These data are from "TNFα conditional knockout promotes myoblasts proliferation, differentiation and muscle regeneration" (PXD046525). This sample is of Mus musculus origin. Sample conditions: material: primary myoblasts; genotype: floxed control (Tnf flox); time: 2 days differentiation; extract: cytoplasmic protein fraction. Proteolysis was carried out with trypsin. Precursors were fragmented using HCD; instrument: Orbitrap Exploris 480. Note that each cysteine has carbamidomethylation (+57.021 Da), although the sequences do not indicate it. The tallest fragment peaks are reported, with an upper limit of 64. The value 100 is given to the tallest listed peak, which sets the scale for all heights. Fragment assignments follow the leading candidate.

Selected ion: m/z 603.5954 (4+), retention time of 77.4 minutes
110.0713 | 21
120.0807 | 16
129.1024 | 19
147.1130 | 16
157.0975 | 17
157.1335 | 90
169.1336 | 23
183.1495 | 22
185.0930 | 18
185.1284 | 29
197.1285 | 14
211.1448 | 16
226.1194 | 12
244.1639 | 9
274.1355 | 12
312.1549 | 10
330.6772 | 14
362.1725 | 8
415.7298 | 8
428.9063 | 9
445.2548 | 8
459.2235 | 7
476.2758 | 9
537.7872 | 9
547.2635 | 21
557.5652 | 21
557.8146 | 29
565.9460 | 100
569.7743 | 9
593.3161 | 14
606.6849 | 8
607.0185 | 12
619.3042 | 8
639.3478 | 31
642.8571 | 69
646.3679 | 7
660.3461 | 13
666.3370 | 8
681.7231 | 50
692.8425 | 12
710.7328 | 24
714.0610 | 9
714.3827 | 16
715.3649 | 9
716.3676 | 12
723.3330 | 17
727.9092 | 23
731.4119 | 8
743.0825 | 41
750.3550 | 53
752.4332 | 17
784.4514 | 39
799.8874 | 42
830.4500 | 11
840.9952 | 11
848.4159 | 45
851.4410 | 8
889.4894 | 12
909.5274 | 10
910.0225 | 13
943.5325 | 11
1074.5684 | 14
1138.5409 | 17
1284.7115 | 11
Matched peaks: 639.3478 [y5+]; 752.4332 [y6+]; 889.4894 [y7+]; 1074.5684 [y9+]; 537.7872 [y9++]; 1284.7115 [y11+]; 642.8571 [y11++]; 428.9063 [y11+++]; 727.9092 [y13++]; 784.4514 [y14++]; 840.9952 [y15++]; 909.5274 [y16++]; 606.6849 [y16+++]; 681.7231 [y18+++]; 710.7328 [y19+++]; 743.0825 [y20+++]; 557.5652 [y20++++]; 185.1284 [b2+]; 157.1335 [a2+]; 157.0975 [int(PS-CO)]; 183.1495 [int(LP-CO)]; 185.0930 [int(PS)]; 211.1448 [int(LP)]; 226.1194 [int(PQ)]; 547.2635 [int(PSPQH)]; 646.3679 [int(PQHILG)]; 660.3461 [int(PSPQHI)]; 110.0713 [imm(H)]; 557.8146 [y20++++ iso1]; 607.0185 [y16+++ iso1]; 910.0225 [y16++ iso1]
Potential peptides:
- ALPSPQHILGLPIGQHIYLSTR - high, 99%
Cleavages seen: 12 of 21 | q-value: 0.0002 | Protein's organism: Mus musculus | Termini: one end was not made by the enzyme | Order not shown by the fragments: A1-L2, P5-Q6, G10-L11, P12-I13, G14-Q15, Y18-R22